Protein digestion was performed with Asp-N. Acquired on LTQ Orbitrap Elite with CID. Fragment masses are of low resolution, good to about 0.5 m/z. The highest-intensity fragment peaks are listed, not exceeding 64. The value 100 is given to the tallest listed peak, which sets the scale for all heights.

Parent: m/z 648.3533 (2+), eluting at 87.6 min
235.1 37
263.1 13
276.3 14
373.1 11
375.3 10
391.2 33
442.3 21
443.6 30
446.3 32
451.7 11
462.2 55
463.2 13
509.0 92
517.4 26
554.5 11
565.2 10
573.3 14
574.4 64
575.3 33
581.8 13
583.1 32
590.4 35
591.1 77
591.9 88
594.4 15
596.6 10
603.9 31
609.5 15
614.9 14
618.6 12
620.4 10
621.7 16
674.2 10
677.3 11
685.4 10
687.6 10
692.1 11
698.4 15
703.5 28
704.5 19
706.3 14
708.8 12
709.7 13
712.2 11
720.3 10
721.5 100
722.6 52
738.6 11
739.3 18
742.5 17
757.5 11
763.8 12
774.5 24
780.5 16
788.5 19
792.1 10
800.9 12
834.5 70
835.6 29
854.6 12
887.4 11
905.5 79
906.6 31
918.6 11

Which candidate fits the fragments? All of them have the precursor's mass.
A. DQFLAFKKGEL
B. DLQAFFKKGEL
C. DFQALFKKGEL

Answer: C (DFQALFKKGEL).

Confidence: very strong, 99%
Labelled peaks: 235.1 [a2], 263.1 [b2], 373.1 [b3-H2O], 391.2 [b3], 446.3 [y4], 462.2 [b4], 463.2 [b4 13C], 517.4 [y9(2+)], 574.4 [y5], 591.1 [y10(2+)], 721.5 [y6], 722.6 [y6 13C], 834.5 [y7], 835.6 [y7 13C], 905.5 [y8], 906.6 [y8 13C]